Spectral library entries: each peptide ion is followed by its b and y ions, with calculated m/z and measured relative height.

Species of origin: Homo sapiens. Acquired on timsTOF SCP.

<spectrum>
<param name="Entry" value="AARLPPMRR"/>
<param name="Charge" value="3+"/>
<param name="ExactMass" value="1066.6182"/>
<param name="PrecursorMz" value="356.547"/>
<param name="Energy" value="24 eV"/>
<mz>299.183 328.687 331.220 385.229 412.267 462.261 509.319 559.313 656.366 737.413</mz>
<intensity>803 655 246 528 1000 556 331 451 282 423</intensity>
<annotation>"b3" "y5++" "y2" "y6++" "b4" "y3" "b5" "y4" "y5" "b7"</annotation>
</spectrum>

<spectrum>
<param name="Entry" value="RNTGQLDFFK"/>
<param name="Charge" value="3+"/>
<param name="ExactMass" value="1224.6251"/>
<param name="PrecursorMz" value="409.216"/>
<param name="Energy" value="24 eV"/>
<mz>294.181 372.199 441.250 556.277 557.279 669.361 670.363</mz>
<intensity>585 955 811 360 406 1000 640</intensity>
<annotation>"y2" "b3" "y3" "y4" "b5" "y5" "b6"</annotation>
</spectrum>

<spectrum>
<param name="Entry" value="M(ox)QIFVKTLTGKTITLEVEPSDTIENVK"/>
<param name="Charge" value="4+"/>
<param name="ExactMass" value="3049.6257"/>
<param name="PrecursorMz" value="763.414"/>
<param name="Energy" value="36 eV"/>
<mz>246.181 276.101 360.224 389.185 409.716 432.736 489.267 489.278 501.759 536.254 539.802 566.280 568.313 602.351 635.322 682.884 703.398 739.426 763.417 789.950 818.425 846.492 864.465 905.457 911.013 960.547 977.549 1002.510 1025.069 1073.595 1078.597 1131.553 1135.618 1144.615 1230.621</mz>
<intensity>190 122 322 296 278 242 340 60 1000 299 348 234 423 392 301 345 195 234 205 455 210 333 127 169 309 275 138 642 205 146 127 153 73 223 244</intensity>
<annotation>"y2" "b2" "y3" "b3" "y7++" "b7++" "y4" "b8++" "y9++" "b4" "b9++" "y10++" "b10++" "y5" "b5" "b12++" "y6" "b13++" "b6" "b14++" "y7" "b15++" "b7" "y8" "b16++" "b17++" "b8" "y9" "b18++" "b19++" "b9" "y10" "b10" "y21++" "y11"</annotation>
</spectrum>